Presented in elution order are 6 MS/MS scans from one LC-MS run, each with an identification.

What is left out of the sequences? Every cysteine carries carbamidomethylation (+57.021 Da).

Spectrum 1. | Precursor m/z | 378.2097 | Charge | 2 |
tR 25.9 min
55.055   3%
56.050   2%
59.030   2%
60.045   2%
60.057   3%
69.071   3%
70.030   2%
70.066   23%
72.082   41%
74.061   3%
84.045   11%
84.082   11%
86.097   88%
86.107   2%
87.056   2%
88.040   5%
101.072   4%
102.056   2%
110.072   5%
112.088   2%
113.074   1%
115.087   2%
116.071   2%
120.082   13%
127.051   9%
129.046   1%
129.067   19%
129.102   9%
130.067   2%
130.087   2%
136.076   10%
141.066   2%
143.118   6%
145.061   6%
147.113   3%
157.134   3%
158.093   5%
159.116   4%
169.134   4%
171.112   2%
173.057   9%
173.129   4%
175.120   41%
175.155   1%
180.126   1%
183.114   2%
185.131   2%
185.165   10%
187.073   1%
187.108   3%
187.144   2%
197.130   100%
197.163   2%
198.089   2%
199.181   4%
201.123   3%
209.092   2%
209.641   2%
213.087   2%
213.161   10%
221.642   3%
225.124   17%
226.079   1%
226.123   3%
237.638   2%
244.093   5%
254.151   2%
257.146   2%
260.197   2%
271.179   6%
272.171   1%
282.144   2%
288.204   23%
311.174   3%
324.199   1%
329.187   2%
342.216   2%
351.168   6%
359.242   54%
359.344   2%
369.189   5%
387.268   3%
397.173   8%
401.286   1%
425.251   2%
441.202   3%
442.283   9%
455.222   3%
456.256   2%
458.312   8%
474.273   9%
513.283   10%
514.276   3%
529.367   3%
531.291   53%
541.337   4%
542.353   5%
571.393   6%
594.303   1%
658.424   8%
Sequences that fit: {"(-17.03)-QIGDALR": 0.95}
Modified residues: cyclisation to pyroglutamate on the N-terminus
Residues whose order the peaks leave open: Q1-I2
Annotated peaks:
* 84.045 = a1
* 86.097 = L/I immonium
* 88.040 = D immonium
* 101.072 = Q immonium
* 112.088 = R-NH3 immonium
* 143.118 = internal IG-CO
* 145.061 = internal GD-CO
* 157.134 = internal AL-CO
* 158.093 = y1-NH3
* 171.112 = internal IG
* 173.057 = internal GD
* 175.120 = y1
* 185.131 = internal AL
* 187.073 = internal DA
* 197.130 = a2
* 225.124 = b2
* 237.638 = y4++
* 244.093 = internal GDA
* 254.151 = a3
* 257.146 = y5-H2O++
* 271.179 = y2-NH3
* 282.144 = b3
* 288.204 = y2
* 342.216 = y3-NH3
* 359.242 = y3
* 397.173 = b4
* 456.256 = y4-H2O
* 474.273 = y4
* 513.283 = y5-H2O
* 531.291 = y5

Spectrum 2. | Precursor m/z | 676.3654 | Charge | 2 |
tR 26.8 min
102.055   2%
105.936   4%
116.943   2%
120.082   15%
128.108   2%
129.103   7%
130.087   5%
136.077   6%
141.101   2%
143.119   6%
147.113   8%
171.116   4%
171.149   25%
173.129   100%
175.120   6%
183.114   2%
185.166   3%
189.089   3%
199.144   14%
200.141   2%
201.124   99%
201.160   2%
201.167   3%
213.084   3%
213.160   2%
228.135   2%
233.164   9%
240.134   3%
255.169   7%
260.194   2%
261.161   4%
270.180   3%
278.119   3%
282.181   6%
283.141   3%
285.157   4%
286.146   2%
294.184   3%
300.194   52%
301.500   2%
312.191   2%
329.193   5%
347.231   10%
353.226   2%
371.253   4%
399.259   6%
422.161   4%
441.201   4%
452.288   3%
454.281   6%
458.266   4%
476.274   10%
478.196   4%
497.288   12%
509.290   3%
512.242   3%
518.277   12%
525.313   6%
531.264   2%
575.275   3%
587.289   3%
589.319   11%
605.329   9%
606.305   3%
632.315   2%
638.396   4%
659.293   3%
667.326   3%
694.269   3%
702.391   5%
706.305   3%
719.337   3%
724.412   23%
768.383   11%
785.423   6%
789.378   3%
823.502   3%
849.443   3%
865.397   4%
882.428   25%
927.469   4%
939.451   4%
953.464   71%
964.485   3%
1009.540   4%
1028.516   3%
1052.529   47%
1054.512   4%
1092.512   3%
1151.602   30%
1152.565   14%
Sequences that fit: {"SIVVANYEESIK": 0.99}
Modified residues: none
Residues whose order the peaks leave open: S1-I2, Y7-E8
Annotated peaks:
* 102.055 = E immonium
* 129.103 = y1-H2O
* 130.087 = y1-NH3
* 136.077 = Y immonium
* 147.113 = y1
* 171.149 = internal VV-CO
* 173.129 = a2
* 183.114 = b2-H2O
* 185.166 = internal IV-CO
* 199.144 = internal VV
* 201.124 = b2
* 213.160 = internal IV
* 260.194 = y2
* 270.180 = internal VVA
* 282.181 = b3-H2O
* 285.157 = internal VAN
* 300.194 = b3
* 347.231 = y3
* 399.259 = b4
* 422.161 = internal YEE
* 452.288 = b5-H2O
* 458.266 = y4-H2O
* 476.274 = y4
* 478.196 = internal ANYE
* 768.383 = y6
* 865.397 = y7-NH3
* 882.428 = y7
* 953.464 = y8
* 1052.529 = y9
* 1092.512 = b10
* 1151.602 = y10

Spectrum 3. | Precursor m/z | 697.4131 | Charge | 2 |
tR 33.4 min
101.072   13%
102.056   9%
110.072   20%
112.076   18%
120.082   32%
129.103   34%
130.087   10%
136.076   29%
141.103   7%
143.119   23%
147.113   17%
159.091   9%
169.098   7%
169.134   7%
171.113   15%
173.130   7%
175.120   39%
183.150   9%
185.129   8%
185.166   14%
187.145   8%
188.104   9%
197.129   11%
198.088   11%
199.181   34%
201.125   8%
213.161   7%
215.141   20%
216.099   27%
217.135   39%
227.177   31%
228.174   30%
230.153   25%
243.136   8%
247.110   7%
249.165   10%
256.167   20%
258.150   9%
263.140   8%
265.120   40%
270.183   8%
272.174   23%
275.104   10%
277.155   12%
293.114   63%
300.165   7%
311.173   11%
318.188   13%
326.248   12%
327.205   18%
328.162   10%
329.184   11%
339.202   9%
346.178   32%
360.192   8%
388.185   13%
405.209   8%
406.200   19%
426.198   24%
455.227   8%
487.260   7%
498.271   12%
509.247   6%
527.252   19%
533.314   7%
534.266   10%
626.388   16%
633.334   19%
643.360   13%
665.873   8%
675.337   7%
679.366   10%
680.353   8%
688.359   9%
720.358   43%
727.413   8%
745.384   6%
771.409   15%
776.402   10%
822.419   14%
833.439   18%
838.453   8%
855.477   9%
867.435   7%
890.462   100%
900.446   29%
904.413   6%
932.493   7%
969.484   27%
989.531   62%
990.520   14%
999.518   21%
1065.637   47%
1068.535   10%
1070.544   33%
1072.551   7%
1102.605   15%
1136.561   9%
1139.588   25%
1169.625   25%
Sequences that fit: {"NTLPLQTPVSPVK": 0.90}
Modified residues: none
Residues whose order the peaks leave open: N1-T2, P4-T7, P8-V12
Annotated peaks:
* 101.072 = Q immonium
* 129.103 = y1-H2O
* 130.087 = y1-NH3
* 147.113 = y1
* 188.104 = a2
* 198.088 = b2-H2O
* 216.099 = b2
* 228.174 = y2-H2O
* 311.173 = b3-H2O
* 329.184 = b3
* 533.314 = y10++
* 626.388 = y6
* 1065.637 = y10
Another precursor seems to contribute: EYIVGLSVETER (2+), giving y1 175.120, b2 293.114, y3 405.209, b3 406.200, y6 720.358, y7 833.439, y8 890.462, y9 989.531, b9 990.520

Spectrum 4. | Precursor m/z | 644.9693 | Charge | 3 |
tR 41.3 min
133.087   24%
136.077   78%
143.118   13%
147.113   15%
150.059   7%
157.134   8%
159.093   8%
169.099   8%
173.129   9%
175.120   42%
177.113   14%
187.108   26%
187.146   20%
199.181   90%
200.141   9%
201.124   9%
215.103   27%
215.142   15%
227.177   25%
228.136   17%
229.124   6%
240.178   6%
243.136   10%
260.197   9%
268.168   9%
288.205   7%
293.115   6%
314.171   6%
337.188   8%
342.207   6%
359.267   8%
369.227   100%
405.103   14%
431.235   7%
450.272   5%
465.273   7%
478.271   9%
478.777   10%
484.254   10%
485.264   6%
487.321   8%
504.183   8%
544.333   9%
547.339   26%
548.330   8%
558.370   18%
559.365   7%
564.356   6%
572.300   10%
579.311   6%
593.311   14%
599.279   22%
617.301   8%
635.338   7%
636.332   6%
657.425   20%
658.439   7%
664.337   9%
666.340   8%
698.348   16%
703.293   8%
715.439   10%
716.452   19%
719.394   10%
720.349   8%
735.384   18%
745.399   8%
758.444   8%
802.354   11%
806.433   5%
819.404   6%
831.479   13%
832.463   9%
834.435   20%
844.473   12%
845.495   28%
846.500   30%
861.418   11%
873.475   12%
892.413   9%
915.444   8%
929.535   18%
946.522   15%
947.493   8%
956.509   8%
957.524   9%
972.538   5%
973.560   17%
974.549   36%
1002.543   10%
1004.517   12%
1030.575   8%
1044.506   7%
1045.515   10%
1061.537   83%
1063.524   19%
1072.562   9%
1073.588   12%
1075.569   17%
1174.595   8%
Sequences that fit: {"ALGNNFYEYYVDDPPR": 0.90}
Modified residues: none
Residues whose order the peaks leave open: A1-F6, Y7-Y9
Annotated peaks:
* 136.077 = Y immonium
* 157.134 = a2
* 175.120 = y1
* 369.227 = y3
* 484.254 = y4
* 599.279 = y5
* 617.301 = b6
* 698.348 = y6
* 861.418 = y7

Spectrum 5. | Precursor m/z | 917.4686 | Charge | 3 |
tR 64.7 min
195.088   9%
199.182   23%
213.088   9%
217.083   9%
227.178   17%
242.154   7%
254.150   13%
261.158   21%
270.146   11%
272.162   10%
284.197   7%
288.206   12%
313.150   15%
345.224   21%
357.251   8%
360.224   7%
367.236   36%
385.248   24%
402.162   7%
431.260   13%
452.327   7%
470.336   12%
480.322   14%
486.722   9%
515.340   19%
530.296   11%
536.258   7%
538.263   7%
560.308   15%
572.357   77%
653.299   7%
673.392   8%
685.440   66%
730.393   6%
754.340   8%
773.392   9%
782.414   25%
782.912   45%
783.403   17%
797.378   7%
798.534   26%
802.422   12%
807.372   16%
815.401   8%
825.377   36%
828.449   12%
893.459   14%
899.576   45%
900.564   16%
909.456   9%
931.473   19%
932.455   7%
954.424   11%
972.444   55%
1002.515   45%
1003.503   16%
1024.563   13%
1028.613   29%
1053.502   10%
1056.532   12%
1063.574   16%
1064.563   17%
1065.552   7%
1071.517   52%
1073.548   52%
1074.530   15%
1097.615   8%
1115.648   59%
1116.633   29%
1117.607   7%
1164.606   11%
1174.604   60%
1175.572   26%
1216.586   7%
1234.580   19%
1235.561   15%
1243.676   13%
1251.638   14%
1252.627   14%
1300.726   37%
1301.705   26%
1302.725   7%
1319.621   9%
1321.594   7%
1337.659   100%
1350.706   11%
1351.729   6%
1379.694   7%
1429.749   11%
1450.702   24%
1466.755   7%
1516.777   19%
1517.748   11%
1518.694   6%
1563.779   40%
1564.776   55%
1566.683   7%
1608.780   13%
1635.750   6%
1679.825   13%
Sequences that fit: {"GHTEIDTAFVYSEGQSETILGGLGLR": 0.99}
Modified residues: none
Residues whose order the peaks leave open: G1-H2, T3-I5, G22-L23, L25-R26
Annotated peaks:
* 195.088 = b2
* 288.206 = y2
* 345.224 = y3
* 402.162 = internal SEGQ
* 486.722 = b9++
* 515.340 = y5
* 536.258 = b10++
* 538.263 = b5
* 572.357 = y6
* 653.299 = b6
* 685.440 = y7
* 754.340 = b7
* 797.378 = a8
* 798.534 = y8
* 807.372 = b8-H2O
* 825.377 = b8
* 899.576 = y9
* 954.424 = b9-H2O
* 972.444 = b9
* 1028.613 = y10
* 1053.502 = b10-H2O
* 1071.517 = b10
* 1097.615 = y11-H2O
* 1115.648 = y11
* 1216.586 = b11-H2O
* 1234.580 = b11
* 1243.676 = y12
* 1300.726 = y13
* 1321.594 = b12
* 1429.749 = y14
* 1516.777 = y15
* 1635.750 = b15
Another precursor seems to contribute: LLGTIYTAAEEIEAVGGK (2+), giving b2 227.178, y3 261.158, b3 284.197, y4 360.224, b4 385.248, y5 431.260, y6 560.308, y7 673.392, y9 931.473, y10 1002.515, y11 1073.548, y12 1174.604, y13 1337.659

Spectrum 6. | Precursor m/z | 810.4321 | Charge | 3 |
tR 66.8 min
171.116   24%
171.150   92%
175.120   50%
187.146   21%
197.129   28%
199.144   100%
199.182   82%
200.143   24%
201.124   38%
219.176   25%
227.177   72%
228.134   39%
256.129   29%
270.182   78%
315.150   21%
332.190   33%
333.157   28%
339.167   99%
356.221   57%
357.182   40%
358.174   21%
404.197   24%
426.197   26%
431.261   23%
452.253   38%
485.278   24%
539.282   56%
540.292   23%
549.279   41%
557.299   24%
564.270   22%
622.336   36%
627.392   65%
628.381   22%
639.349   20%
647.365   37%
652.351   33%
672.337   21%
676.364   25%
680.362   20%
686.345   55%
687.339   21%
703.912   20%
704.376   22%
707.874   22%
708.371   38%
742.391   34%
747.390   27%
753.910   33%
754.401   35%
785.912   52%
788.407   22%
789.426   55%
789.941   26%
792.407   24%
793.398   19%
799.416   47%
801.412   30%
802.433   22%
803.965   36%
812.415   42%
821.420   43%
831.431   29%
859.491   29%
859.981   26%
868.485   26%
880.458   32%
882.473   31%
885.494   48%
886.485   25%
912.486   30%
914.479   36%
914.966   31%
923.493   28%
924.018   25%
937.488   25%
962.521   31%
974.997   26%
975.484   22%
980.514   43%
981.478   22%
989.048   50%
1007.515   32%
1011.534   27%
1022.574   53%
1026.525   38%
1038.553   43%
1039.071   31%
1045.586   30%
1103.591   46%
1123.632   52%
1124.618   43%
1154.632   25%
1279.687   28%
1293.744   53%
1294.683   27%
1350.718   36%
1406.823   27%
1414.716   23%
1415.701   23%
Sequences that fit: {"VVAFGQWAGVAGM(+15.99)INILHGM(+15.99)GLR": 0.99}
Modified residues: oxidation on M13 and oxidation on M20
Residues whose order the peaks leave open: F4-Q6, G9-V10, G12-I16, G19-L22
Annotated peaks:
* 171.150 = a2
* 175.120 = y1
* 199.144 = b2
* 270.182 = b3
* 549.279 = y5
* 672.337 = y12++
* 686.345 = y6
* 707.874 = y13++
* 708.371 = y13++ isotope
* 753.910 = y15-CH4SO++
* 785.912 = y15++
* 788.407 = b7
* 799.416 = y7
* 821.420 = y16++
* 882.473 = y17-CH4SO++
* 914.479 = y17++
* 1279.687 = y12-CH4SO
* 1414.716 = y13

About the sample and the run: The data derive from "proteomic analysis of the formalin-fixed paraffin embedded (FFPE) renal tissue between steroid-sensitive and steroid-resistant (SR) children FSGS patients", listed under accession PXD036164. The sample was taken from Homo sapiens. Pediatric focal segmental glomerulosclerosis patients were compared by steroid response to find proteins and pathways linked to steroid resistance. Formalin-fixed paraffin-embedded renal biopsies from steroid-sensitive and steroid-resistant patients were profiled by label-free LC-MS/MS proteomics. Sample details: material: kidney biopsy, formalin-fixed paraffin-embedded; clinical group: focal segmental glomerulosclerosis (children). The sample was digested using trypsin. MS instrument: Q Exactive HF | fragmentation: HCD.